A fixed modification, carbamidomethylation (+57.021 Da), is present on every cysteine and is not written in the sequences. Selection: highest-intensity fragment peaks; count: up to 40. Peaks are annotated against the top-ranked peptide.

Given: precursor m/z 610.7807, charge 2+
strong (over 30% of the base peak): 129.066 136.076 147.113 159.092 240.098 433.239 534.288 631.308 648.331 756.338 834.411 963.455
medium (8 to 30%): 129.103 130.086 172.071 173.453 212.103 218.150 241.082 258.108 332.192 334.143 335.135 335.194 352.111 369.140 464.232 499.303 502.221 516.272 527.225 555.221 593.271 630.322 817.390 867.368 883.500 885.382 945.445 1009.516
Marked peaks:
mz,ion
147.113,y1
218.150,y2
332.192,y3
433.239,y4
534.288,y5
648.331,y6
834.411,y7
963.455,y8
258.108,b2
129.103,y1-H2O
130.086,y1-NH3
516.272,y5-H2O
630.322,y6-H2O
631.308,y6-NH3
817.390,y7-NH3
945.445,y8-H2O
240.098,b2-H2O
241.082,b2-NH3
369.140,b3-H2O
555.221,b4-H2O
159.092,immonium W
Candidate peptides:
1. EQEWNTTNAK: 99%
Elemental formula: C51H77N15O20 | Theoretical neutral mass: 1219.5469 Da | Precursor error: -0.1 ppm | Intensity explained: 67% | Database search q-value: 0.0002 | From protein: RAB7A-interacting MON1-CCZ1 complex subunit 1 (RIMOC1, A6NDU8) | Residues: 274-283 | Neutral mass: 1219.547 Da

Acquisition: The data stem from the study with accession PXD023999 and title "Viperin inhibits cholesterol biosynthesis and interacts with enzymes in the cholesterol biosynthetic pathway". Sample origin: Homo sapiens. Sample conditions: strain: HEK293T; material: cells; genotype: 3x-FLAG-viperin overexpression; treatment: anti-FLAG pull-down; extract: anti-FLAG immunoprecipitation. The enzyme used for digestion was trypsin. For these measurements the instrument was Orbitrap Fusion and fragmentation was done by HCD.